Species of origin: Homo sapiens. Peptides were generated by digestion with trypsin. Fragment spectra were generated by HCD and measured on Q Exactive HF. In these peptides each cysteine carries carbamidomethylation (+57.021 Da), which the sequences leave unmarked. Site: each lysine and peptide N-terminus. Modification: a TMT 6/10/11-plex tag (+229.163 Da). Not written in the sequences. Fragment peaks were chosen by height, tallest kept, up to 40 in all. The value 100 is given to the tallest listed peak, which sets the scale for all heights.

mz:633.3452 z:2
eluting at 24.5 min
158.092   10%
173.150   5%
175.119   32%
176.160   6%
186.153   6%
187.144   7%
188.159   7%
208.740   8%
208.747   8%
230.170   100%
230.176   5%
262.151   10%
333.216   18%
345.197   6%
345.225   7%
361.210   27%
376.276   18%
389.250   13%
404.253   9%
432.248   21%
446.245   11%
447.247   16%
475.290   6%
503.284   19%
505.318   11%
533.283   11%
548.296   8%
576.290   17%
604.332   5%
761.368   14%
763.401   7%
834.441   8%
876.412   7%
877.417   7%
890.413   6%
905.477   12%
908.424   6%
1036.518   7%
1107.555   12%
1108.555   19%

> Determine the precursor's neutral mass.
1264.676 Da, calculated as (m/z − 1.00728) × 2.

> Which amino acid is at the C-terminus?
K, lysine.

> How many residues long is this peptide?
Number of residues: 7.

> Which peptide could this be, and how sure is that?
MAAEEEK (prob. 0.99)

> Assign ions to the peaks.
230.170 is cleaved tag; 361.210 is b1; 432.248 is b2; 503.284 is b3; 376.276 is y1; 333.216 is a1; 761.368 is b5; 905.477 is y6; 505.318 is y2; 404.253 is a2; 834.441 is y5; 763.401 is y4; 475.290 is a3; 890.413 is b6

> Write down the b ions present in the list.
b1, b2, b3, b5 and b6.

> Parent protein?
Adenylosuccinate lyase (ADSL, P30566), residues 76 to 82.